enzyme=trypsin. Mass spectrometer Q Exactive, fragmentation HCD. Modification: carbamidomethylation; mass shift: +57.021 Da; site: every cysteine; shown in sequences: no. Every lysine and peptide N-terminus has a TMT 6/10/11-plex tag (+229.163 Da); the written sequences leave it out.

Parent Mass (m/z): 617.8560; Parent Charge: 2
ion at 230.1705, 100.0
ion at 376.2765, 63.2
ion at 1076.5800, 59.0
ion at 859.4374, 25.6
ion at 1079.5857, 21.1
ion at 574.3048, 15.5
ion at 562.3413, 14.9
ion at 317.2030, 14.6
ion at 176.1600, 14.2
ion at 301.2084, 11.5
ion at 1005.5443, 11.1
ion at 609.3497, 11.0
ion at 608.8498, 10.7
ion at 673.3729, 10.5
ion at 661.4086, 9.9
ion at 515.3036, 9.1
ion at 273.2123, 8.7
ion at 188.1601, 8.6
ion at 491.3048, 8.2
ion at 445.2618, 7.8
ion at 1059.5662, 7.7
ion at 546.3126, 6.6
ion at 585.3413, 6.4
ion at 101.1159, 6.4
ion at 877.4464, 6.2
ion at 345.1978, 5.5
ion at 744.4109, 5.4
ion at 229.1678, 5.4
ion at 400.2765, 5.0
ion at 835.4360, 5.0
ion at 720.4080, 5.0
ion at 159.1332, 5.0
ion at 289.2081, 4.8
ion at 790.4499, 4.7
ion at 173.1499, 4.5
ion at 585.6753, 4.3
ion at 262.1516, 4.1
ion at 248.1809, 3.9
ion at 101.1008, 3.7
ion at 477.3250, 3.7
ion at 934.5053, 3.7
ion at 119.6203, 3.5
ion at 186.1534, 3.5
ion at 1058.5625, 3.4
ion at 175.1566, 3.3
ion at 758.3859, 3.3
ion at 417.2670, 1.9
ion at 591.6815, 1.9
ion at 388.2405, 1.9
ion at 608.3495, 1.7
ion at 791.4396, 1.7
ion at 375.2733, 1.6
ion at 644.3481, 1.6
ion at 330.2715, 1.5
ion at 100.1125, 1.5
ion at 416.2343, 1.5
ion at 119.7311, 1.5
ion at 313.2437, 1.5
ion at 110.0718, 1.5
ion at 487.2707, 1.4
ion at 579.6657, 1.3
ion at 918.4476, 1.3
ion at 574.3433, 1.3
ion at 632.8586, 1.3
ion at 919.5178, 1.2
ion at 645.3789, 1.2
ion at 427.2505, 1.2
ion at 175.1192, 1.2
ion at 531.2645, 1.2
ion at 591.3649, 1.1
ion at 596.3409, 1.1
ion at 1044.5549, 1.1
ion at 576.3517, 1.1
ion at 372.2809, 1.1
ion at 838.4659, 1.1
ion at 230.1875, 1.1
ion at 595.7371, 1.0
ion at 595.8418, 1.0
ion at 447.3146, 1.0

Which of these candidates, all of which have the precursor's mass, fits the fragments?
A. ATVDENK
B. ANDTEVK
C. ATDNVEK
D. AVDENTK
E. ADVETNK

Answer: D

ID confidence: almost certain
Marked peaks: 230.1705 cleaved tag, 273.2123 a1, 301.2084 b1, 372.2809 a2, 376.2765 y1, 400.2765 b2, 477.3250 y2, 515.3036 b3, 574.3433 y3-NH3, 591.3649 y3, 608.8498 precursor-H2O++, 609.3497 precursor-NH3++, 644.3481 b4, 720.4080 y4, 758.3859 b5, 835.4360 y5, 859.4374 b6, 934.5053 y6